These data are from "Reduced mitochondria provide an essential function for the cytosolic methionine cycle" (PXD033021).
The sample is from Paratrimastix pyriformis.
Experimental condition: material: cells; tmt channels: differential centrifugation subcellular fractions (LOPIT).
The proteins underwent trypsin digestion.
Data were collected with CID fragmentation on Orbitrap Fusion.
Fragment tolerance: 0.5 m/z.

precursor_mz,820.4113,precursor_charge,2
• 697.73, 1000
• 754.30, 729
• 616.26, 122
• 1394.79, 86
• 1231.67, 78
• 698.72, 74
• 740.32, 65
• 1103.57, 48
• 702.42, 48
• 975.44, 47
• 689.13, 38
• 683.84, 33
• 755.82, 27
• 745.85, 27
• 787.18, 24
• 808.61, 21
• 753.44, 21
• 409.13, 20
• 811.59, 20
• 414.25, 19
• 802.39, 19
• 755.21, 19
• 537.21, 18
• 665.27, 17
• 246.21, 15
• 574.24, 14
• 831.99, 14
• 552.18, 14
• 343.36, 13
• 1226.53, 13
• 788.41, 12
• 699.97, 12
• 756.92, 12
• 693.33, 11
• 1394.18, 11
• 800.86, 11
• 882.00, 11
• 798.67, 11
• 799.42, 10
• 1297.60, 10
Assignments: 409.13 y3, 537.21 y4, 414.25 b2, 702.42 b4, 975.44 b6, 1103.57 b7, 1231.67 b8, 616.26 b8++, 1394.79 b9, 811.59 parent-H2O++
Rank 1: (tmt)-LAC(cam)QLC(cam)QQYIN, 0.90
Theoretical neutral mass: 1638.8061 Da; Backbone bonds with an ion: 6 of 10; Measured neutral mass: 1638.808 Da; Specificity: one end was not made by the enzyme